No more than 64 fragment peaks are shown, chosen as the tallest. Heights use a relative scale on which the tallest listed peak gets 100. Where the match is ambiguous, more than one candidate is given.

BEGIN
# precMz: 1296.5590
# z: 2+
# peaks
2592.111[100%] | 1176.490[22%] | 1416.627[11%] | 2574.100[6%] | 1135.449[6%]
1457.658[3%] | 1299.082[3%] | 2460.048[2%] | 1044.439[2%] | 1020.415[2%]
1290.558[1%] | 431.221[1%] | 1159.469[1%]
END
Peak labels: 2592.111 parent, 1176.490 y11, 1416.627 b13, 1135.449 b10, 1457.658 y14, 2460.048 b23, 1020.415 b9, 431.221 y4, 1159.469 y11-NH3
Putative IDs:
1. SSC[+57.0215]QADGKWDPAIPSC[+57.0215]QADSGLQN | 0.60

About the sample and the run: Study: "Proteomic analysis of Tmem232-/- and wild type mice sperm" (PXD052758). Organism of origin: Mus musculus. The peptides result from digestion with trypsin. Tandem mass spectra were obtained on timsTOF Pro. Processing: isotope clusters collapsed and converted to charge 1; other peaks left as measured.